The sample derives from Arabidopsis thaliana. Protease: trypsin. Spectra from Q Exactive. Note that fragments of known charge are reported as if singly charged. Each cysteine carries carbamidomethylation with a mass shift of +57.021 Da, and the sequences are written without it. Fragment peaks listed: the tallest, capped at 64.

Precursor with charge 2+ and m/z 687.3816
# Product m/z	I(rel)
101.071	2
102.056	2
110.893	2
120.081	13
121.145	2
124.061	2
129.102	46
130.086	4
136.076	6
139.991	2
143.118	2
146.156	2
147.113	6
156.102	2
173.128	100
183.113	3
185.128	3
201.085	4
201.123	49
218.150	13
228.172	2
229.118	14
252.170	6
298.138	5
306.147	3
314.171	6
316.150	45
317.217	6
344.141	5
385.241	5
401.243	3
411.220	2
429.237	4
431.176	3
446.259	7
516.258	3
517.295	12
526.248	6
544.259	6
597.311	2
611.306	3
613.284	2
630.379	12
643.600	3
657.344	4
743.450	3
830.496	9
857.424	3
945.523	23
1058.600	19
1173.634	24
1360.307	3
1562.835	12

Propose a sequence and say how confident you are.
SLDLDSIIAEVKA, 0.99

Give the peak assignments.
218.150,y2 +KA
317.217,y3 +V
446.259,y4 +E
517.295,y5 +A
630.379,y6 +I
830.496,y8 +SI
945.523,y9 +D
1058.600,y10 +L
1173.634,y11 +D
201.123,b2 +SL
316.150,b3 +D
429.237,b4 +L
544.259,b5 +D
183.113,b2-H2O
298.138,b3-H2O
411.220,b4-H2O
526.248,b5-H2O
613.284,b6-H2O
173.128,a2
185.128,internal IA
201.085,internal AE
228.172,internal VK
229.118,internal LD
314.171,internal IAE
344.141,internal DLD
385.241,internal SIIA
431.176,internal DLDS
102.056,E immonium

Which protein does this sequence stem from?
Keratin, type II cytoskeletal 1 (KRT1, P04264, Homo sapiens), residues 344 to 356.

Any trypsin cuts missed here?
1: after K12.

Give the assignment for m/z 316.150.
That peak, m/z 316.150, is b3: the first 3 residues (SLD), charge 1+.

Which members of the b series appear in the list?
b2, b3, b4 and b5.